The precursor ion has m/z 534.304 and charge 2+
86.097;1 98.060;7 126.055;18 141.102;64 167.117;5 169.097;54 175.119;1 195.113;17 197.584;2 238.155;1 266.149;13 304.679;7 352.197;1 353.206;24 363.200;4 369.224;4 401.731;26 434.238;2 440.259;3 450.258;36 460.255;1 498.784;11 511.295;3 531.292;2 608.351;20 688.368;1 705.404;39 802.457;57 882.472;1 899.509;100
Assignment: APPPPPAAPPR, almost certain, 99%
Formula: C50H78N14O12
Explained intensity: 94%
Bonds covered: 9 of 10
Protein: SH3 domain-containing protein (SMACR_07376, A0A8S8ZRZ9)
Position in protein: 718-728
Observed mass: 1066.593 Da
Explained peaks:
a2: 141.102
PP-CO internal: 167.117
b2: 169.097
y1: 175.119
PP internal: 195.113
a3: 238.155
b3: 266.149
y6++: 304.679
y3-NH3: 352.197
y7++: 353.206
b4: 363.200
y3: 369.224
y8++: 401.731
PPPAA internal: 434.238
y4: 440.259
y9++: 450.258
b5: 460.255
y10++: 498.784
y5: 511.295
PPPPAA internal: 531.292
y6: 608.351
y7: 705.404
y8: 802.457
y9: 899.509

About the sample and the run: Organism of origin: Sordaria macrospora. Sample details: strain: R19027 (wild type); genotype: wild type; genome: PRJNA391581; material: mycelium; time: 7 days; medium: BMM liquid medium; method: trypsin digestion, pH 8. Digested with trypsin.